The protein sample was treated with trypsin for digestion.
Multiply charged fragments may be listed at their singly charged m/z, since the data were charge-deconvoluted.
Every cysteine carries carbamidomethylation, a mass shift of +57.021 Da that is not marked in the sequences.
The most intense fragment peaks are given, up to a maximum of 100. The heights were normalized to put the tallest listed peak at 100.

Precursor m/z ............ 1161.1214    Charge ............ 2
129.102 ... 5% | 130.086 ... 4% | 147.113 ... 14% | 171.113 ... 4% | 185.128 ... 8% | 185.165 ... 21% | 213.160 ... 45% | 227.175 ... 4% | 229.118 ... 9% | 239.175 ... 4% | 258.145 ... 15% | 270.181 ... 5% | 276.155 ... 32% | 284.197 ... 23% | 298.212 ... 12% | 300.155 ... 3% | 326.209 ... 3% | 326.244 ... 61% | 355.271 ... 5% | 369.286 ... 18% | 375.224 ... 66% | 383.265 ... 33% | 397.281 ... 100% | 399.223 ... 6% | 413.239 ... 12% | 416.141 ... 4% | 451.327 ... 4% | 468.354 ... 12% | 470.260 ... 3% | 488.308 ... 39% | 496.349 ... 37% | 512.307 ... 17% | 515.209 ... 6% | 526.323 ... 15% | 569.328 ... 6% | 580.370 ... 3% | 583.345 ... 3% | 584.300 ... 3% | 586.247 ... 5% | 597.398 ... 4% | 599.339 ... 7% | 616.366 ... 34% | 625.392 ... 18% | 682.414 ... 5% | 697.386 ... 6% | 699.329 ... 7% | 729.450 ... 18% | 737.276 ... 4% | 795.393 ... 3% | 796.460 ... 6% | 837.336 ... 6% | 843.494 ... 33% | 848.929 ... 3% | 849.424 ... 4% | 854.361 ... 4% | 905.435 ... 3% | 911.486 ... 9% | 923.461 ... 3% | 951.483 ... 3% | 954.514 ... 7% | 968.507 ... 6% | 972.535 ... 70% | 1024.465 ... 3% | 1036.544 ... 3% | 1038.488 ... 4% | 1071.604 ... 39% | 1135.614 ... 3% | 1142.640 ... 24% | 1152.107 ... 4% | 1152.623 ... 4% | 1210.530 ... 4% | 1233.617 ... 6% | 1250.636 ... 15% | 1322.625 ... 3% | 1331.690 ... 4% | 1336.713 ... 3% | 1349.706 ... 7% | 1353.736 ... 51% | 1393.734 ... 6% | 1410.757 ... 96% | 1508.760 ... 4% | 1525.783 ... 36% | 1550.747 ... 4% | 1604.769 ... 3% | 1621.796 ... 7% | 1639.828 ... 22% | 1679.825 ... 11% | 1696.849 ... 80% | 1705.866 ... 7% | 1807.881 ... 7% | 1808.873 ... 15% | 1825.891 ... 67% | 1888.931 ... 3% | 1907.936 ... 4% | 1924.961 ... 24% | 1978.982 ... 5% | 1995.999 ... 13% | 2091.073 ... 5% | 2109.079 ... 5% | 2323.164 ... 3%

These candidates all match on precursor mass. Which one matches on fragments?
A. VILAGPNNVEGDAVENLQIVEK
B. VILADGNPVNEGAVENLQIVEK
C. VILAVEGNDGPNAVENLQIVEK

C
Tally of matched b and y ions: 19 for A, 21 for B and 32 for C.

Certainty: confident
Annotation:
397.281,b4
1410.757,y13
1696.849,y16
972.535,y8
1825.891,y17
375.224,y3
326.244,b3
1353.736,y12
213.160,b2
1071.604,y9
488.308,y4
496.349,b5
1525.783,y14
616.366,y5
843.494,y7
276.155,y2
1924.961,y18
1142.640,y10
284.197,internal-LAV
1639.828,y15
185.165,a2
369.286,a4
625.392,b6
729.450,y6
1250.636,b13
258.145,y2-H2O
1808.873,y17-NH3
147.113,y1
1995.999,y19
298.212,internal-ILA
413.239,internal-LAVE
468.354,a5
1679.825,y16-NH3
911.486,b9
229.118,internal-VE
185.128,internal-LA
1807.881,y17-H2O
599.339,y5-NH3
1705.866,b17
1349.706,b14
968.507,b10
1233.617,b13-NH3
796.460,b8
1393.734,y13-NH3
1978.982,y19-NH3
2091.073,y20-H2O
129.102,y1-H2O
682.414,b7
2109.079,y20
171.113,internal-AV
1907.936,y18-NH3
1152.107,precursor-H2O++
227.175,internal-IL
1331.690,b14-H2O
130.086,y1-NH3
416.141,internal-EGND
597.398,a6
849.424,y16++ isotope
1508.760,y14-NH3
1336.713,y12-NH3
300.155,internal-AVE
470.260,internal-QIVE
951.483,b10-NH3
848.929,y16++